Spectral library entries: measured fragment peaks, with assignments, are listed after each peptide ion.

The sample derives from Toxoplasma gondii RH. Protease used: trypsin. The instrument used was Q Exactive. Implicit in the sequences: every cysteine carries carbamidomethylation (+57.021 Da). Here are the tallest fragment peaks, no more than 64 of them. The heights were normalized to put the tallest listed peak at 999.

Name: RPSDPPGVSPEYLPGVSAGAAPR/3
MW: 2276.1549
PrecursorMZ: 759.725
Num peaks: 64
110.072 35
129.102 104
136.076 225 immonium Y
155.081 89 int. PG
174.160 31
183.113 52
185.092 33 int. PS
199.108 39 int. PE-CO
199.181 32
210.025 205
212.022 28
226.155 33
227.103 134 int. PE
227.175 29
254.149 81 int. PGV
314.134 61 int. SPE
343.210 39 y3
353.181 36
362.171 32
390.165 105 int. PEY
406.218 73
441.743 388 y10++
456.220 240 b4
471.269 73 y5
498.285 32 y11++
542.303 59 y6
560.276 91 b11++
614.825 29
623.334 60
623.835 212
629.336 157 y7
641.806 119 b12++
659.354 62
663.337 38
664.342 63
698.348 104 b13++
728.411 48 y8
734.376 49
735.383 60
741.417 33
742.414 35
785.424 96 y9
806.411 126 b8
811.430 189
847.457 42
848.471 74
849.464 83
865.455 32 y10-NH3
875.430 36 b9-H2O
882.477 999 y10
884.496 73
893.446 195 b9
983.471 37
995.554 44 y11
1011.535 32
1096.638 78
1097.641 141
1119.543 121 b11
1149.568 29
1245.662 31
1246.652 62
1282.609 63 b12
1283.595 43
1395.690 73 b13
Confidence: 99%

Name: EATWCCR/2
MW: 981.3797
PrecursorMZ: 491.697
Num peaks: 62
102.055 56 a1
110.072 38
120.081 51
129.066 29
129.102 26
130.065 54
132.081 38
133.043 37 immonium C(cam)
136.076 94
147.113 13
155.082 114
158.093 12 y1-NH3
159.078 11
159.092 350 immonium W
170.060 43
173.092 183 a2
175.119 146 y1
180.102 31
183.076 95 b2-H2O
185.128 10
187.087 68
201.087 105 b2
225.102 32
229.094 21
238.119 29
239.115 10
242.129 23
256.129 13
260.139 137 int. TW-CO
270.123 30 int. TW-H2O
272.172 12
284.124 94 b3-H2O
288.135 96 int. TW
318.122 33 y2-NH3
318.670 13
321.070 11 int. CC
331.208 35
332.620 181 y4-NH3++
335.150 235 y2
341.132 70 y4++
361.133 13
391.657 62 y5++
391.708 11
404.168 14
418.165 17
424.198 145
426.179 13
442.209 74
452.194 64
470.208 26 b4-H2O
473.687 12
478.153 61 y3-NH3
485.222 30
495.180 999 y3
529.228 11
635.326 42
679.801 13
681.259 458 y4
743.416 12
782.306 313 y5
832.375 40
853.340 44 y6
Confidence: 99%

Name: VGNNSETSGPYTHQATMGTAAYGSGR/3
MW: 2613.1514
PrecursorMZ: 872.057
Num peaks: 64
110.071 121 immonium H
157.097 111 b2
172.072 75 int. GN
175.119 65 y1
229.094 154 int. NN
271.139 213 b3
286.115 82 int. GNN
340.161 140
368.155 110 b4-NH3
376.194 242 y4
385.183 164 b4
410.166 102
437.178 100
438.165 75
454.202 73 b5-H2O
455.188 68 b5-NH3
472.211 90 b5
539.261 231 y5
556.243 68
566.219 109
567.208 81
584.231 79 b6-NH3
610.297 272 y6
681.329 274 y7
684.296 87 b7-H2O
685.280 88 b7-NH3
704.322 273 y14++
754.306 99
754.844 135 y15++
755.340 168 y15++ iso1
772.340 111 b15++
782.377 232 y8
814.349 91 b16-NH3++
833.362 67
839.398 650 y9
854.375 92
860.042 67
860.376 161
866.050 166 precursor-H2O+++
866.384 372 precursor-NH3+++
884.903 359 y17++
904.405 76 y18-H2O++
904.910 92 y18-NH3++
913.415 672 y18++
943.419 69 b10
948.413 103 y19-NH3++
956.932 863 y19++
970.442 313 y10
998.455 127 y20-H2O++
1007.458 999 y20++
1054.446 66 y11-NH3
1062.972 211 y21-H2O++
1071.488 495 y11
1106.479 126 b11
1115.493 705 y22++
1142.525 455 y12
1164.006 115 y23-NH3++
1172.511 260 y23++
1249.527 70 y25-NH3++
1258.049 135 y25++
1264.021 76
1270.588 282 y13
1271.573 133
1407.636 140 y14
Confidence: 99%